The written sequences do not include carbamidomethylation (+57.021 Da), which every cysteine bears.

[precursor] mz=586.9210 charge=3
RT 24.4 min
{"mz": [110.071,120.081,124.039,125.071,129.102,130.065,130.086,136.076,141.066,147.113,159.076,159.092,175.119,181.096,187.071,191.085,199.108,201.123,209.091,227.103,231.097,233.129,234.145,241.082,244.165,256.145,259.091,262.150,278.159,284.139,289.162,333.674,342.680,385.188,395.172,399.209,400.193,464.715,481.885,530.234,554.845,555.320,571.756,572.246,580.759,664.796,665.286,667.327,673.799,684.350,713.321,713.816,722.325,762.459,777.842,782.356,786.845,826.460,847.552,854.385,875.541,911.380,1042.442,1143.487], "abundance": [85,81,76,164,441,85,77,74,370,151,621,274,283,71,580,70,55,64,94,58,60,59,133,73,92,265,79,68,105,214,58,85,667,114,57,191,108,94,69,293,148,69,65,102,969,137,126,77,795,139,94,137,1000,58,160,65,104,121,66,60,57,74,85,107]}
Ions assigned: 175.119 y1 +R; 262.150 y2 +S; 399.209 y3 +H; 278.159 y4++ +R; 684.350 y5 +E; 342.680 y5++; 400.193 y6++ +D; 464.715 y7++ +E; 530.234 y8++ +M; 580.759 y9++ +T; 673.799 y10++ +W; 722.325 y11++ +P; 481.885 y11+++; 786.845 y12++ +E; 187.071 b2 +GE; 667.327 y5-NH3; 333.674 y5-H2O++; 782.356 y6-NH3; 1042.442 y8-NH3; 1143.487 y9-NH3; 571.756 y9-H2O++; 572.246 y9-NH3++; 664.796 y10-H2O++; 665.286 y10-NH3++; 713.321 y11-H2O++; 713.816 y11-NH3++; 777.842 y12-H2O++; 159.076 a2; 199.108 internal EP-CO; 209.091 internal EP-H2O; 227.103 internal EP; 231.097 internal EE-CO; 241.082 internal EE-H2O; 256.145 internal PW-CO; 259.091 internal EE; 284.139 internal PW; 385.188 internal PWT; 110.071 immonium H; 159.092 immonium W
Interpretation: GEEPWTMEDERHSR (very strong, 99%)
Elemental formula: C72H107N23O27S | Matched intensity: 76% | Bond coverage: 12 of 13 | Precursor neutral mass: 1757.741 Da | Residues whose order the peaks leave open: G1-E2

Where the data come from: The spectra were recorded with HCD fragmentation. Origin: chemical peptide synthesis.